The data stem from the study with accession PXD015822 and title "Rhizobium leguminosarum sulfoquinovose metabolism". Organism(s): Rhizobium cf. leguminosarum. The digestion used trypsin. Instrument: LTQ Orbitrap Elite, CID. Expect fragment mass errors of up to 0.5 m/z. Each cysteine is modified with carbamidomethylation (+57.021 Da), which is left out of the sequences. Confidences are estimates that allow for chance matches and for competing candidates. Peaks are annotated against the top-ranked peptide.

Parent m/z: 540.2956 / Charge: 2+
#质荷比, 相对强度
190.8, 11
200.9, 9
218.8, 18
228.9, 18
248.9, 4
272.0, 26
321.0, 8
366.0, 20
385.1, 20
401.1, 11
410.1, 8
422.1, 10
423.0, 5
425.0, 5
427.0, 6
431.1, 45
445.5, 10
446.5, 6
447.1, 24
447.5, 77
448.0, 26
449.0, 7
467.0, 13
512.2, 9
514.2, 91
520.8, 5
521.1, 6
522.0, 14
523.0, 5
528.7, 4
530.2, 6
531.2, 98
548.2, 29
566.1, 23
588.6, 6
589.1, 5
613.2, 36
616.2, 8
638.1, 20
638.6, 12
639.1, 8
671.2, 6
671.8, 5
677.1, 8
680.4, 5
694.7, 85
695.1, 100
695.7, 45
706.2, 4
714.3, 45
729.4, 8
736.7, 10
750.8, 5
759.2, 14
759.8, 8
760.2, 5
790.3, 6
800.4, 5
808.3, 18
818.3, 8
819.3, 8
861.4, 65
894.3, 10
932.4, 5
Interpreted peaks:
* 272.0 = y2 +PR
* 385.1 = y3 +I
* 514.2 = y4 +E
* 613.2 = y5 +V
* 714.3 = y6 +T
* 861.4 = y7 +F
* 431.1 = y7++
* 932.4 = y8 +A
* 218.8 = b2 +FA
* 366.0 = b3 +F
* 467.0 = b4 +T
* 566.1 = b5 +V
* 695.1 = b6 +E
* 808.3 = b7 +I
* 200.9 = b2-H2O
* 548.2 = b5-H2O
* 677.1 = b6-H2O
* 790.3 = b7-H2O
* 190.8 = a2
* 531.2 = p-H2O++
Likeliest peptide: FAFTVEIPR
Probability correct: 99%
Alternative assignments: none
Explained intensity: 55%
Bonds covered: 7 of 8
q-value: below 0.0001
From protein: Aldose 1-epimerase family protein (HLI17_11815, A0A7Y2R448)
Residues: 281-289
Neutral mass: 1078.577 Da